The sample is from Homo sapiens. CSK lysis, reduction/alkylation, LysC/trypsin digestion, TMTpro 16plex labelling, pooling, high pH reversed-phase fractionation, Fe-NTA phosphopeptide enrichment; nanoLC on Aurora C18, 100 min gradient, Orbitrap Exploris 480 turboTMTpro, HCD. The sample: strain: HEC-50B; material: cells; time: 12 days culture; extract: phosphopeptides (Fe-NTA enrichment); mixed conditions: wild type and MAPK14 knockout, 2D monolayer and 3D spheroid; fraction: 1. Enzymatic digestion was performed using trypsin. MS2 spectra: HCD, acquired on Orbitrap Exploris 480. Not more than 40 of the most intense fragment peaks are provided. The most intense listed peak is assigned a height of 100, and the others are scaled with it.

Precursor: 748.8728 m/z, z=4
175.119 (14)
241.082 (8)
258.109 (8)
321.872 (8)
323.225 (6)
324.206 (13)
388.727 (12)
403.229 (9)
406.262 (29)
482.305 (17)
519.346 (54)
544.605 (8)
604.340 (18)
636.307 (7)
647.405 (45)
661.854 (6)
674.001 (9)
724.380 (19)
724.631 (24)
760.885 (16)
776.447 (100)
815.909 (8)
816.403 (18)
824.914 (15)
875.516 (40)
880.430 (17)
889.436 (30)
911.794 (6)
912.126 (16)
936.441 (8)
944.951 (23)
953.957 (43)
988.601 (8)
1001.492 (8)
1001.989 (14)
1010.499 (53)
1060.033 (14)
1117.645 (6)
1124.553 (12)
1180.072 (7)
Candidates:
1) [+304.2071]-TIQEVLEEQS[+79.9663]EDEDREAK[+304.2071]R | confident
Explained intensity: 76%
Species: Homo sapiens
Labelled peaks: y1 +R (175.119); y5++ (482.305); y5+++ (321.872); y7++ +ED (604.340); y7+++ (403.229); y8++ +D (661.854); b1 +[+304.2071]-T (406.262); b2 +I (519.346); b3 +Q (647.405); b4 +E (776.447); b5 +V (875.516); b6 +L (988.601); b7 +E (1117.645); y10-H3PO4++ (760.885); y11-H3PO4++ (824.914); y12-H3PO4++ (889.436); y13-H3PO4++ (953.957); y14-H3PO4++ (1010.499); y15-H3PO4++ (1060.033); y16-H3PO4++ (1124.553); p-H3PO4++++ (724.380); internal-QE (258.109); p-H3PO4++++ iso1 (724.631)